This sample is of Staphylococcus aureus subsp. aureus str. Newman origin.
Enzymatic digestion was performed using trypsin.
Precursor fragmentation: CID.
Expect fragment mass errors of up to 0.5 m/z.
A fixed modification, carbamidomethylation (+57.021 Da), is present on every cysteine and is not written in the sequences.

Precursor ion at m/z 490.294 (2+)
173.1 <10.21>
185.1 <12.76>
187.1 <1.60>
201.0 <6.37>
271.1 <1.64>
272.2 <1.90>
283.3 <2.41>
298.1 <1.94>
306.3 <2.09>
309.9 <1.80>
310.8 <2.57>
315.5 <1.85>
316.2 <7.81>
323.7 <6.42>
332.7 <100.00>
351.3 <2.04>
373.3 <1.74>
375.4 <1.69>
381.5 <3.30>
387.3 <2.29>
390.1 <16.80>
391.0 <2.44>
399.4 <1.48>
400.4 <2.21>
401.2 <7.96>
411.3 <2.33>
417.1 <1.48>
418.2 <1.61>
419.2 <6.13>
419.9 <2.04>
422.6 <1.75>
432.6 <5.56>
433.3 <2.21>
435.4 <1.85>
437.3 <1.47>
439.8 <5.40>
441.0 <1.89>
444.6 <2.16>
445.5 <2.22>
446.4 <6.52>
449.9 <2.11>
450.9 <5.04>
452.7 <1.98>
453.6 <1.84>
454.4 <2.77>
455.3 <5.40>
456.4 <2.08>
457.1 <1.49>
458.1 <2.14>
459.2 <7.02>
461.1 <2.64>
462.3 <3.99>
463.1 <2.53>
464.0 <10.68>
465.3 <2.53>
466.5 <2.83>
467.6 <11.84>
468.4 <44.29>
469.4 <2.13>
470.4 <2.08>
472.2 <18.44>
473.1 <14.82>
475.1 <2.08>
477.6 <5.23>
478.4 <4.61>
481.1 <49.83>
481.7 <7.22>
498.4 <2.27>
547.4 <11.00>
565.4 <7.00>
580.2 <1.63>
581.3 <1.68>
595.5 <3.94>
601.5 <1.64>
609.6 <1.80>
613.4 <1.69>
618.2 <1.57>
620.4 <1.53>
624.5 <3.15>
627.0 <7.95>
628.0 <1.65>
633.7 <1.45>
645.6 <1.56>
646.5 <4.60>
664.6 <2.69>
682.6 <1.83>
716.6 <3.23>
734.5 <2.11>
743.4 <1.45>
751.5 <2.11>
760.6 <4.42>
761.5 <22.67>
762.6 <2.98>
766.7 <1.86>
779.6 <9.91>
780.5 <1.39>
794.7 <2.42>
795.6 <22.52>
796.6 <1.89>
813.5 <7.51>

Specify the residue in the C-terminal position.
Arginine, R.

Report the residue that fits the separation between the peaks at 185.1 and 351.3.
Observed difference: 166.2. Matching residue: arginine (R) with a heavy SILAC label. Residue mass: 166.1.

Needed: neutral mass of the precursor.
The expression (m/z − 1.00728) × 2 evaluates to 978.573 Da.

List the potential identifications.
TVDVTIR[Label:13C(6)15N(4)]R[Label:13C(6)15N(4)]
Assignment confidence: 0.99

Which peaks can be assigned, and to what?
185.1 = y1, 351.3 = y2, 565.4 = y4, 664.6 = y5, 332.7 = y5 2+, 779.6 = y6, 201.0 = b2, 316.2 = b3, 795.6 = b7, 446.4 = y3-H2O, 547.4 = y4-H2O, 646.5 = y5-H2O, 761.5 = y6-H2O, 173.1 = a2, 481.1 = parent-H2O 2+, 762.6 = y6-H2O 13C, 780.5 = y6 13C, 796.6 = b7 13C

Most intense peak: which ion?
m/z 332.7, ion y5 2+, the last 5 residues (VTIRR), charge 2+.

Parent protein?
Transcriptional regulatory protein WalR (walR, A6QD57), residues 197 to 204.

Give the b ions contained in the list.
b2, b3 and b7.

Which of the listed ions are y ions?
y1, y2, y4, y5 and y6.